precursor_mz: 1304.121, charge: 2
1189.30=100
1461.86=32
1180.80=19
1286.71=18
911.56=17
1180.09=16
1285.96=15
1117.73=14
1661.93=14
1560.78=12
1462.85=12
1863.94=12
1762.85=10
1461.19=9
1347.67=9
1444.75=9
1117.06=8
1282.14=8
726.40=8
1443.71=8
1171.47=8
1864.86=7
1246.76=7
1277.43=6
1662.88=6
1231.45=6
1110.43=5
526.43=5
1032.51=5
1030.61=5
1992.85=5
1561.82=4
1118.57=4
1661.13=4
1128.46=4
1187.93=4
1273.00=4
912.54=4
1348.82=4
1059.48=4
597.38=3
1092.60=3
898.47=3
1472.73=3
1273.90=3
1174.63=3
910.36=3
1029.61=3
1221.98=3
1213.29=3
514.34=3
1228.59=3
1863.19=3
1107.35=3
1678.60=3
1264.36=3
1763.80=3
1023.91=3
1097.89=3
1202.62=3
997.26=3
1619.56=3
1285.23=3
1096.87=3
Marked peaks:
1030.61	y9
1117.73	y10
1246.76	y11
1347.67	y12
1461.86	y13
1560.78	y14
1661.93	y15
1762.85	y16
1863.94	y17
997.26	y18++
1032.51	y19++
1189.30	y22++
514.34	y4-H2O
1228.59	y11-H2O
1443.71	y13-H2O
1444.75	y13-NH3
1180.09	y22-H2O++
526.43	b5-H2O
597.38	b6-H2O
726.40	b7-H2O
1029.61	b10-H2O
1128.46	b11-H2O
1472.73	b14-H2O
1348.82	y12 isotope
1462.85	y13 isotope
1561.82	y14 isotope
1763.80	y16 isotope
1864.86	y17 isotope
Candidates, best first:
  TEPSEAETTTVNTESLGQAEHEIK[Label:13C(6)]: very strong, 99%
PTMs: a heavy SILAC label on K24 | Monoisotopic mass: 2606.2291 Da | Matched intensity: 61% | Bond coverage: 12 of 23 | Protein match: Cell wall assembly regulator SMI1 (SMI1, P32566) | Location: 406-429 | Species: Saccharomyces cerevisiae | Residues the ladder does not order: T1-E2, P3-E5, L16-K24

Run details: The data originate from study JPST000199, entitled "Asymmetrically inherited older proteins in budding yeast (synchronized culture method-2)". Sample source (organism): Saccharomyces cerevisiae. Peptides were produced with trypsin as the protease. Acquired on LTQ Orbitrap. Fragment m/z values are accurate only to about 0.5.